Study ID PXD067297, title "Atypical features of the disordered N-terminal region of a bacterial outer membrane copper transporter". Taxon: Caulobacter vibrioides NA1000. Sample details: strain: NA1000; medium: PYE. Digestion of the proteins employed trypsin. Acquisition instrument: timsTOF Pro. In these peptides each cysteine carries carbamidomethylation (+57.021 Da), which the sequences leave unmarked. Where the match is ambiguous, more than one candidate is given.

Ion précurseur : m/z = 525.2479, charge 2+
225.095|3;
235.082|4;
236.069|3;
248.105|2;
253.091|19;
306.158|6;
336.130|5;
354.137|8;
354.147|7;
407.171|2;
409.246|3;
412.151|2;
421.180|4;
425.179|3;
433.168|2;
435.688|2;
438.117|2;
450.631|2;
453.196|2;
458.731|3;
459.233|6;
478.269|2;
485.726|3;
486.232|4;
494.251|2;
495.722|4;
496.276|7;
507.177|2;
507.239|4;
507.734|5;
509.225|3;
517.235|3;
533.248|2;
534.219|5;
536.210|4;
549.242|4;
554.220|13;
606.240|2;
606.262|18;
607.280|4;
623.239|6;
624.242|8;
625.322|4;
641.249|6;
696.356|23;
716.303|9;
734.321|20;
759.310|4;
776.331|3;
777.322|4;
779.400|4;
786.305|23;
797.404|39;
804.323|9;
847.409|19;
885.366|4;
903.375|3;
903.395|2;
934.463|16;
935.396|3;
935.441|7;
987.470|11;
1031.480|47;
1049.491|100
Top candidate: DHTAESYVK (secure, 99%)
Formula: C45H68N12O17
Precursor error: -1.2 ppm
Explained intensity: 56%
Cleavages seen: 8 of 8
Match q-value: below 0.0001
Protein's organism: Caulobacter vibrioides
Neutral mass: 1048.481 Da
Residues the ladder does not order: none
Annotation:
1049.491 prec
797.404 y7
696.356 y6
786.305 b7-H2O
253.091 b2
934.463 y8
554.220 b5
804.323 b7
354.137 b3
496.276 y4
623.239 b6-H2O
641.249 b6
336.130 b3-H2O
625.322 y5
779.400 y7-H2O
536.210 b5-H2O
235.082 b2-H2O
885.366 b8-H2O
458.731 y8-H2O^2+
409.246 y3
225.095 a2
903.375 b8
425.179 b4
407.171 b4-H2O
478.269 y4-H2O
Likely also present: GM(ox)IQGQDMR/2 at m/z 526.24, with y2 306.158, y4 549.242, y5 606.262, y6 734.321, y7 847.409